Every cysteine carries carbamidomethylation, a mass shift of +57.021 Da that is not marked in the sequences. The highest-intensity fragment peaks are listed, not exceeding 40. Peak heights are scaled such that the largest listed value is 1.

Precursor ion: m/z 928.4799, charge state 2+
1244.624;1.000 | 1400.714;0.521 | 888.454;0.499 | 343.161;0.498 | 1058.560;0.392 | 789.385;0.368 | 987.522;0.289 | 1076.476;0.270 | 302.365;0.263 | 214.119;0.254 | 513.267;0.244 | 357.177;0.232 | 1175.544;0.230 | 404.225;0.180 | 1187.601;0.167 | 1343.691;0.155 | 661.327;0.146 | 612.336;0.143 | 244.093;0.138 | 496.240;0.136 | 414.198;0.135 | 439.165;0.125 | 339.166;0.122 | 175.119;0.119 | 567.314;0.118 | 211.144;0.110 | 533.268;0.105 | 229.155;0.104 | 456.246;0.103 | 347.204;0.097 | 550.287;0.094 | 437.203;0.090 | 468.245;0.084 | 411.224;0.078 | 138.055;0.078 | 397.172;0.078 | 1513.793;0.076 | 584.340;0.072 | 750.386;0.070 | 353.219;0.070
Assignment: VNELGVGEAVVQQQ[Deamidated]GATR [95%]
Calculated monoisotopic mass: 1854.9436 Da; Precursor mass error: +0.9 ppm; Share of listed intensity explained: 77%; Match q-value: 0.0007; From protein: Protein translocase subunit SecD (secD, A0A128WSD9); Taxon: Legionella pneumophila; Measured neutral mass: 1854.945 Da; Order not fixed by the main ion series: V1-N2, A16-T17
Explained peaks:
1244.624;1.000 y12 | 1400.714;0.521 y14 | 888.454;0.499 y8 | 343.161;0.498 b3 | 1058.560;0.392 y10 | 789.385;0.368 y7 | 987.522;0.289 y9 | 1076.476;0.270 n/a | 302.365;0.263 n/a | 214.119;0.254 b2 | 513.267;0.244 b5 | 357.177;0.232 int NEL | 1175.544;0.230 n/a | 404.225;0.180 y4 | 1187.601;0.167 y11 | 1343.691;0.155 y13 | 661.327;0.146 y6 | 612.336;0.143 b6 | 244.093;0.138 int NE | 496.240;0.136 b5-NH3 | 414.198;0.135 int NELG | 439.165;0.125 n/a | 339.166;0.122 int NEL-H2O | 175.119;0.119 y1 | 567.314;0.118 n/a | 211.144;0.110 n/a | 533.268;0.105 y5 | 229.155;0.104 n/a | 456.246;0.103 b4 | 347.204;0.097 y3 | 550.287;0.094 n/a | 437.203;0.090 n/a | 468.245;0.084 n/a | 411.224;0.078 n/a | 138.055;0.078 n/a | 397.172;0.078 n/a | 1513.793;0.076 y15 | 584.340;0.072 a6 | 750.386;0.070 n/a | 353.219;0.070 n/a

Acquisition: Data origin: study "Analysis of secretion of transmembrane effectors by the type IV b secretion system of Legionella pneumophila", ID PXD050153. Organism: Legionella pneumophila. The peptides result from digestion with trypsin. MS/MS on Q Exactive, fragmentation by HCD.